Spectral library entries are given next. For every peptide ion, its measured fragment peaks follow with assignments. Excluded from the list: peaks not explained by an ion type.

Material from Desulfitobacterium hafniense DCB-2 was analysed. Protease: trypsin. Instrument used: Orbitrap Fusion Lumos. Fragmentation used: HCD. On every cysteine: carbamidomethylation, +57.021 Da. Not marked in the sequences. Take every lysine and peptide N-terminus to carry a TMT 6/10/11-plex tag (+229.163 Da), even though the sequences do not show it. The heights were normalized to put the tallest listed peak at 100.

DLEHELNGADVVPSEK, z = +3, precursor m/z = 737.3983
102.055 2 E immonium
110.072 17 H immonium
157.098 2 internal PS-28
172.072 1 internal NG
185.093 2 internal PS
197.129 1 internal VP
228.135 1 internal LN
230.171 15 intact tag
243.110 2 internal NGA
244.094 2 internal GAD
249.099 2 internal EH-18
267.110 3 internal EH
285.157 1 internal LNG
343.163 1 internal GADV
345.199 7 b_1
353.692 2 b_4-18(2+)
358.137 6 internal NGAD
362.697 39 b_4(2+)
376.278 15 y_1
380.194 1 internal LEH
418.213 2 b_5-18(2+)
427.219 53 b_5(2+)
430.289 3 a_2
458.284 8 b_2
474.756 1 b_6-18(2+)
483.761 12 b_6(2+)
487.311 1 y_2-18
505.321 11 y_2
531.777 3 b_7-18(2+)
532.276 3 b_7-18(2+) M+1
540.783 14 b_7(2+)
559.332 6 a_3
560.288 3 b_8-18(2+)
560.784 3 b_8-17(2+)
569.294 19 b_8(2+)
574.343 2 y_3-18
587.327 51 b_3
592.354 23 y_3
595.807 1 b_9-18(2+)
596.302 2 b_9-17(2+)
604.813 5 b_9(2+)
653.320 6 b_10-18(2+)
653.814 18 b_10-17(2+)
662.326 33 b_10(2+)
671.396 4 y_4-18
689.407 100 y_4
696.392 7 a_4
724.387 21 b_4
788.476 13 y_5
825.435 5 a_5
853.430 21 b_5
887.545 3 y_6
938.519 1 a_6
966.515 7 b_6
1002.572 3 y_7
1080.558 2 b_7
1137.580 1 b_8
1208.618 1 b_9
1306.621 2 b_10-17
1323.643 5 b_10
1422.713 1 b_11
Confidence: confident, 99%

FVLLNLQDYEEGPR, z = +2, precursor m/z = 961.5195
112.087 3 R-17 immonium
136.076 9 Y immonium
155.082 4 internal GP
158.093 6 y_1-17
175.119 16 y_1
185.165 3 internal VL-28
199.181 2 internal LL-28
200.140 3 internal LN-28
213.160 4 internal VL
227.176 2 internal LL
228.135 9 internal LN
230.171 99 intact tag
242.151 2 internal LQ
244.093 6 internal QD
255.146 26 y_2-17
265.119 2 internal YE-28
272.173 10 y_2
293.114 4 internal YE
312.168 24 y_3-17
329.194 70 y_3
341.220 7 internal LLN
349.245 41 a_1
356.194 2 internal NLQ
357.178 4 internal LQD
377.240 100 b_1
407.158 2 internal QDY
440.227 3 y_4-18
440.288 2 internal VLLN
441.211 7 y_4-17
448.314 22 a_2
458.238 24 y_4
471.221 4 internal NLQD
476.309 80 b_2
561.399 10 a_3
587.280 4 y_5
589.394 58 b_3
674.483 4 a_4
702.478 28 b_4
750.344 74 y_6
788.527 4 a_5
816.521 30 b_5
848.346 4 y_7-17
865.372 8 y_7
901.610 2 a_6
929.606 9 b_6
976.409 4 y_8-17
993.430 8 y_8
1057.664 3 b_7
1106.515 10 y_9
1107.518 11 y_9 M+1
1155.666 2 b_8-17
1156.668 3 b_8-17 M+1
1172.692 11 b_8
1203.532 6 y_10-17
1220.558 17 y_10
1333.642 17 y_11
1446.726 14 y_12
1545.795 7 y_13
Confidence: confident, 99%